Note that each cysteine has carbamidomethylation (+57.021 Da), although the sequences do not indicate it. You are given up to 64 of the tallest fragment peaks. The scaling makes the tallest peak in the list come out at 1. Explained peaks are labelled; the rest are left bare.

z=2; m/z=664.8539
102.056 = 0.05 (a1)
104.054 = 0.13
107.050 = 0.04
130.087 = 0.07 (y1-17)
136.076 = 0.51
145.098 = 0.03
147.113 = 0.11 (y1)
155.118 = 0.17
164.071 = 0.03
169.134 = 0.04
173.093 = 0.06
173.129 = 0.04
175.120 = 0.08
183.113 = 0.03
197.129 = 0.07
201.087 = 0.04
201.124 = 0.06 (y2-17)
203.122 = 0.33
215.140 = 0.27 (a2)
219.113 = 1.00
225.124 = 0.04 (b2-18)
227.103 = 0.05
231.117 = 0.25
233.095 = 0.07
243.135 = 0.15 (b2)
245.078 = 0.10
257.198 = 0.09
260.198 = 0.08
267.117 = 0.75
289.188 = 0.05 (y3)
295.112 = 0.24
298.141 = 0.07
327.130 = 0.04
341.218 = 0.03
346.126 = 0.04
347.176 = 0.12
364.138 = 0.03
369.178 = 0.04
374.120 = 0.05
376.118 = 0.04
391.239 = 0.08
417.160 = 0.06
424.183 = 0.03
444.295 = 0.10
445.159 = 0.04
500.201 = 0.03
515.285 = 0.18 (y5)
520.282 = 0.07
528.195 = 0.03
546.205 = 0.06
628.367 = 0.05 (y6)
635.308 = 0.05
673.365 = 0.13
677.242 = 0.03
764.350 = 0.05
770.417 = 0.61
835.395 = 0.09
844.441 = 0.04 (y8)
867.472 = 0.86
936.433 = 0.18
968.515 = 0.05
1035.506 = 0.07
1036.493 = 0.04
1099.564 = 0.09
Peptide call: ELIETDLPEAAK, 90%
Precursor mass error: +4.6 ppm
Intensity explained: 13%
Protein: DNA translocase ftsK (HMPREF9195_00647, A0AA87TFU3)
Protein positions: 746-757
Observed mass: 1327.693 Da
Apparently also in the isolation window: YMVTAEDEMLK, charge 2, m/z 665.31; its peaks: y2 260.198, b2 295.112, y3 391.239, y4 520.282, y5 635.308, y6 764.350, y8 936.433, y9 1035.506

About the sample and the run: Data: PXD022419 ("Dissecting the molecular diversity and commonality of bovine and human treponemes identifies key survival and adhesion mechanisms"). Enzyme used for proteolysis: trypsin. For these measurements the instrument was Q Exactive.